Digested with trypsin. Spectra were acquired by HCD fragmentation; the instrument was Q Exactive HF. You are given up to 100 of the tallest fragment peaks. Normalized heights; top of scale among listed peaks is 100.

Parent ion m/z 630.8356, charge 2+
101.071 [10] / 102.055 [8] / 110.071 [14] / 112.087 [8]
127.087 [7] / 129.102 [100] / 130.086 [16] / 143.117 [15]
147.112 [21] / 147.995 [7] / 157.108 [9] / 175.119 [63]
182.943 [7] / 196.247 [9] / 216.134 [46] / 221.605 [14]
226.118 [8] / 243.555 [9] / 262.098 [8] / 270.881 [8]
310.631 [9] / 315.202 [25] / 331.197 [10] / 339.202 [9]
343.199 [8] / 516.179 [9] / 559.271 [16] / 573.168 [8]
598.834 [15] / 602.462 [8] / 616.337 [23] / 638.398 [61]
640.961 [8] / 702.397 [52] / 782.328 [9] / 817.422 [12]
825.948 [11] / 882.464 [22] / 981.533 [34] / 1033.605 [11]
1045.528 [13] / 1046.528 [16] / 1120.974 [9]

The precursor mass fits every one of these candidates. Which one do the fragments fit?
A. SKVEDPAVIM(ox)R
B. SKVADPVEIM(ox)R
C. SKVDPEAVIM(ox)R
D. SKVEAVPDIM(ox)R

The answer is A.

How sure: 99%
Assigned peaks:
175.119  y1
702.397  y6
817.422  y7
1045.528  y9
216.134  b2
315.202  b3
559.271  b5
157.108  y1-H2O
638.398  y6-CH4SO
882.464  y8-CH4SO
981.533  y9-CH4SO
598.834  precursor-CH4SO^2+
102.055  imm E
112.087  imm R-NH3
1046.528  y9 13C